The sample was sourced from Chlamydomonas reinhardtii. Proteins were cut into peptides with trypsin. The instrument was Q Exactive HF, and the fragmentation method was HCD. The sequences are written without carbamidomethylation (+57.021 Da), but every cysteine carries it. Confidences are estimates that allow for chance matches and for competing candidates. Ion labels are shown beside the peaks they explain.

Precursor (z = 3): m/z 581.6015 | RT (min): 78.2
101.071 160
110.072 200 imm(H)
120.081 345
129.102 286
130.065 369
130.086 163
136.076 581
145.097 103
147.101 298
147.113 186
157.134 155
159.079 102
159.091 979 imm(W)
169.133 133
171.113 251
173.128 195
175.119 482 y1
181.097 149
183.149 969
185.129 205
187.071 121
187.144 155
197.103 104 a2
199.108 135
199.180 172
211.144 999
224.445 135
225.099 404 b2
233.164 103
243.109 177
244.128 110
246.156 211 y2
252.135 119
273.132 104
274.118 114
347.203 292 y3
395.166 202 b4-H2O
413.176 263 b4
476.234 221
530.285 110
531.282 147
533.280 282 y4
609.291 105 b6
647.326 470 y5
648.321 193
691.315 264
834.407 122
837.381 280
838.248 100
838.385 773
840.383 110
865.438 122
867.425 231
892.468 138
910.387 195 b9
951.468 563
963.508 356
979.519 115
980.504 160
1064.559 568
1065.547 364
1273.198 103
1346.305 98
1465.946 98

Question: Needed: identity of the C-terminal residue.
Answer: R, arginine.

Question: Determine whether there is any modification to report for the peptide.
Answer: No.

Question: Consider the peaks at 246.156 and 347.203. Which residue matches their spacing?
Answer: Delta = 101.047; match: threonine (T) (residue mass 101.048).

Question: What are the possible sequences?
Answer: SHSTPVADDWNWTAR
Confidence: 0.99
Alternatives: nothing close

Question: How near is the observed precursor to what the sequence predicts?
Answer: m/z calculated: 581.6009. Resulting error: +1.0 ppm.

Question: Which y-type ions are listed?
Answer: y1, y2, y3, y4 and y5.